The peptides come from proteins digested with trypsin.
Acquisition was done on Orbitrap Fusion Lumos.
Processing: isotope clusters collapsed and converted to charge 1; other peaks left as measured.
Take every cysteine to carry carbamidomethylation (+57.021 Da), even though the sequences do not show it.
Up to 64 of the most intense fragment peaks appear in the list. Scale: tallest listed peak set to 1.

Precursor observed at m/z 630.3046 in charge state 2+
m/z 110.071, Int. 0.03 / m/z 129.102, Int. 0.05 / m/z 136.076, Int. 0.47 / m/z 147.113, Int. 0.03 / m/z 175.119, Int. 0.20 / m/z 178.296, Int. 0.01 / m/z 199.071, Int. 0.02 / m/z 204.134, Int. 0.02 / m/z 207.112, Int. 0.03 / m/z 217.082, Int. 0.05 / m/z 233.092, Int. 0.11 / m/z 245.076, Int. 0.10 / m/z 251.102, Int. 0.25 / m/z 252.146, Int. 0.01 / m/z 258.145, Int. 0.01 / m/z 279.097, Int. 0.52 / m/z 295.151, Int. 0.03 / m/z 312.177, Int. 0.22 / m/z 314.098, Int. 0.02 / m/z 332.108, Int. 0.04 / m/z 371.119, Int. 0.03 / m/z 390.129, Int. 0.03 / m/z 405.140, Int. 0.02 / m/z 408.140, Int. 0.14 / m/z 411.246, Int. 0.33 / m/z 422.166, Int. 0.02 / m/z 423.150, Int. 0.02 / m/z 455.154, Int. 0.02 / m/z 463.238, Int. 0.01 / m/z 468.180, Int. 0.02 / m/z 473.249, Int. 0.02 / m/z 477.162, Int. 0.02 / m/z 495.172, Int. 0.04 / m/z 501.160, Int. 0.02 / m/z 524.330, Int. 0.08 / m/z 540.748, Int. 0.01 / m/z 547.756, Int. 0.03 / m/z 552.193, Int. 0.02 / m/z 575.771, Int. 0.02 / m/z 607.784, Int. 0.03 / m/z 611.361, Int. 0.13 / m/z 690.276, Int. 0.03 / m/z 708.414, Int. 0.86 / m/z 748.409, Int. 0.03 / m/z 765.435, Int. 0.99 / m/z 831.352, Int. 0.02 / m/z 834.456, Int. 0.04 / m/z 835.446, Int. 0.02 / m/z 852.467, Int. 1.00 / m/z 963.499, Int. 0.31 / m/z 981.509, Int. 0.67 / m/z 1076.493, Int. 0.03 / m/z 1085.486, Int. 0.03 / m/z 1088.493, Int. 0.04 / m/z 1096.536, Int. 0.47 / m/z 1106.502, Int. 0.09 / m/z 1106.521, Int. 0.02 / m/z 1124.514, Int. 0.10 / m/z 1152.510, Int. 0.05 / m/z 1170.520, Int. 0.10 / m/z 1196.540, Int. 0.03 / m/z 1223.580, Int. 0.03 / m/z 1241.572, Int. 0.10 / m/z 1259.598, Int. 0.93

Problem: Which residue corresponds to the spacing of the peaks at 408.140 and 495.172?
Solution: Spacing 87.032 -> serine (S), residue mass 87.032.

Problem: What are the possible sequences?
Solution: YDESGPSIVHR [very strong]

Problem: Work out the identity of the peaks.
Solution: 175.12 (y1); 312.18 (y2); 411.25 (y3); 524.33 (y4); 611.36 (y5); 708.41 (y6); 765.44 (y7); 852.47 (y8); 981.51 (y9); 1096.54 (y10); 279.10 (b2); 408.14 (b3); 495.17 (b4); 552.19 (b5); 1085.49 (b10); 295.15 (y2-NH3); 748.41 (y7-NH3); 834.46 (y8-H2O); 835.45 (y8-NH3); 963.50 (y9-H2O); 390.13 (b3-H2O); 477.16 (b4-H2O); 831.35 (b8-H2O); 251.10 (a2); 1259.60 (prec); 199.07 (int. ES-H2O); 217.08 (int. ES); 245.08 (int. DE); 314.10 (int. DES-H2O); 332.11 (int. DES); 110.07 (immonium H); 136.08 (immonium Y)

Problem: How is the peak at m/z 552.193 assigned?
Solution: The signal at m/z 552.193 corresponds to b5, namely the first 5 residues (YDESG), charge 1+.